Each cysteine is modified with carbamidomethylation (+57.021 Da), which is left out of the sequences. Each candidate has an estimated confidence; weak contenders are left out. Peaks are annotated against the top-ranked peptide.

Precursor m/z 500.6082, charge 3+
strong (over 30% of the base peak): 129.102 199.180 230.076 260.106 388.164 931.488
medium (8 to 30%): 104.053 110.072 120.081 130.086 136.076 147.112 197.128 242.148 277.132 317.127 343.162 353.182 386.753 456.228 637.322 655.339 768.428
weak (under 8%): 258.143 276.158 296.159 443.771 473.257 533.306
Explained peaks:
immonium H 110.07
y1-H2O 129.10
y1-NH3 130.09
immonium Y 136.08
y1 147.11
a2 199.18
DN internal 230.08
y2-H2O 258.14
y2 276.16
IDN internal 343.16
y10²⁺ 637.32
y5 655.34
y6 768.43
y7 931.49
Candidates, best first:
  LIDNLYLHLEEK, confident, 99%
Calculated mass: 1498.8031 Da
Precursor error: -0.2 ppm
Share of listed intensity explained: 60%
Bond coverage: 6 of 11
Neutral mass: 1498.803 Da

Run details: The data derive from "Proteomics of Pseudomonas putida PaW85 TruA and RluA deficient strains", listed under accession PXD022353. Source organism: Pseudomonas putida KT2440. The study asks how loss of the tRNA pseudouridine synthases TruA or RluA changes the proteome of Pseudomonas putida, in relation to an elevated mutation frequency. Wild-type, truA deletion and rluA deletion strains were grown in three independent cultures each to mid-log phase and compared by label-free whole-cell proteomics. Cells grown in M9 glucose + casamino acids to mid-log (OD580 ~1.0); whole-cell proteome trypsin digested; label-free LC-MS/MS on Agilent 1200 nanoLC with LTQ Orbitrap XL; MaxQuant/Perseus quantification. For digestion, trypsin was used. Analysis was carried out on LTQ Orbitrap XL.